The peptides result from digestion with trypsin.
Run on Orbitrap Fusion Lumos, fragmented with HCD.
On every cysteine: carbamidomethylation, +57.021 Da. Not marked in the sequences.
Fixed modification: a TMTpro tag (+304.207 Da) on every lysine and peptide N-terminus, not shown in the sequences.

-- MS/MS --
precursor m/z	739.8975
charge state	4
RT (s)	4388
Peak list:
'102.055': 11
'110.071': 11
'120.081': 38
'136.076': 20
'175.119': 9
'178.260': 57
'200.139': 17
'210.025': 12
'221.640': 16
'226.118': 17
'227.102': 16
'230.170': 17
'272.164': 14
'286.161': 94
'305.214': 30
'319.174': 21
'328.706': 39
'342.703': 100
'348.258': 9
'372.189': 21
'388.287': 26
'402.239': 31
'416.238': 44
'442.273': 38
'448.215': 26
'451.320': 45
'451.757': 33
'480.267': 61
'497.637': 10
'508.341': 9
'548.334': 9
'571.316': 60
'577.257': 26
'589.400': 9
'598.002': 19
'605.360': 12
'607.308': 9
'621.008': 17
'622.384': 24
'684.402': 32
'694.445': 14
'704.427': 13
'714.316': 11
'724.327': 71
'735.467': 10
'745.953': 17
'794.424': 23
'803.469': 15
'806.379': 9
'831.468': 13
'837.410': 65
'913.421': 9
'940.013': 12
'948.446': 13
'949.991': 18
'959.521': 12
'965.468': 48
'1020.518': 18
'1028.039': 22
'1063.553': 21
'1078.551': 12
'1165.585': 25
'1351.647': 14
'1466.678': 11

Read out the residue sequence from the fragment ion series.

The neutral mass is 2955.561 Da for the 4+ precursor at m/z 739.8975.

y ladder as read from the C-terminus, with water plus a proton (19.018) as the base:
y1 175.119: +156.101 = R
y3 319.174: +144.055 = maybe G + S; order not shown
y4 448.215: +129.041 = E
y5 577.257: +129.042 = E
y6 724.327: +147.070 = F
y7 837.410: +113.083 = L/I
y8 965.468: +128.058 = Q
y9 1078.551: +113.083 = L/I
y10 1165.585: +87.034 = S
y 1351.647: +186.062 = maybe W, or A + D, or E + G; order not shown
y 1466.678: +115.031 = D
Subtracting the last y ion from MH+: 1489.89 = a gap, not read here

b-ion ladder, read starting at the N-terminus, from a single proton (1.007):
b1 442.273: +441.266 = H with the terminal +304.21
b2 571.316: +129.043 = E
b3 684.402: +113.086 = L/I
b4 831.468: +147.066 = F
b 959.521: +128.053 = maybe Q, or A + G; order not shown

b 959.521 plus y 1466.678 differs from the neutral mass plus two protons by 531.38 = maybe K(+304.21) + V; order not shown

That gives HELF<gap 128.053><gap 531.38>D<gap 186.062>SLQLFEE<gap 144.055>R; these steps do not settle the rest. Read L as L or I.

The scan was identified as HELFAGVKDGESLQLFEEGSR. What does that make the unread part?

128.053 = AG (calculated 128.059)
531.38 = VK[+304.2071] (calculated 531.371)
186.062 = GE (calculated 186.064)
144.055 = GS (calculated 144.053)
Whole peptide: calculated 2955.559 Da, measured 2955.561.

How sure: secure
Ions assigned: 102.055 E immonium, 110.071 H immonium, 120.081 F immonium, 175.119 y(1), 221.640 b(1)++, 286.161 b(2)++, 305.214 cleaved tag, 319.174 y(3), 342.703 b(3)++, 416.238 b(4)++, 442.273 b(1), 448.215 y(4), 451.757 b(5)++, 480.267 b(6)++, 497.637 b(8)+++, 548.334 int KD, 571.316 b(2), 577.257 y(5), 589.400 int GVK, 598.002 b(11)+++, 605.360 int KDG, 684.402 b(3), 704.427 int GVKD, 724.327 y(6), 745.953 b(8)++, 803.469 b(9)++, 831.468 b(4), 837.410 y(7), 940.013 b(12)++, 948.446 y(8)-NH3, 949.991 y(14)++, 959.521 b(6), 965.468 y(8), 1028.039 y(16)++, 1063.553 y(17)++, 1078.551 y(9), 1165.585 y(10), 1351.647 y(12), 1466.678 y(13)